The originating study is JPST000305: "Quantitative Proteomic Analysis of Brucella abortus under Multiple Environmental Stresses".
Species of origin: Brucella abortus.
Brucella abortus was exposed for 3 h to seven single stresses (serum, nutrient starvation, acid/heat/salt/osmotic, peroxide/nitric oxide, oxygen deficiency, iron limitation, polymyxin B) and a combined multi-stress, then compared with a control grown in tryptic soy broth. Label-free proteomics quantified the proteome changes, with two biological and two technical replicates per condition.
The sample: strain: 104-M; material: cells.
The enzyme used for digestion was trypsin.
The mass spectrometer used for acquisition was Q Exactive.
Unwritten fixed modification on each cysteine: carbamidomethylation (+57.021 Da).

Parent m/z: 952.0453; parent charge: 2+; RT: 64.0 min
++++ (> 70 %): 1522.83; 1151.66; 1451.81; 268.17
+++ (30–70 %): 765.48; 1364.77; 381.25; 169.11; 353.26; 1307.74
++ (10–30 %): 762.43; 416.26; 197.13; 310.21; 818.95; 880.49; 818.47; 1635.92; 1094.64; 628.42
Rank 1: APVIASGGVGTLDHLVAGIR (prob. 99%)
Bond coverage: 11 of 19; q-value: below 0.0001; From protein: Imidazole glycerol phosphate synthase subunit HisF (hisF, Q57AH3); Position in protein: 202-221; Organism: Brucella abortus; Observed mass: 1902.076 Da; Residues the ladder does not order: A1-V3, G8-V9, T11-L12, L15-V16, A17-R20
Peak assignments:
416.26  y4
628.42  y6
765.48  y7
880.49  y8
1094.64  y10
1151.66  y11
1307.74  y13
1364.77  y14
1451.81  y15
1522.83  y16
1635.92  y17
818.47  y17(2+)
268.17  b3
381.25  b4
353.26  a4
197.13  internal-PV
310.21  internal-PVI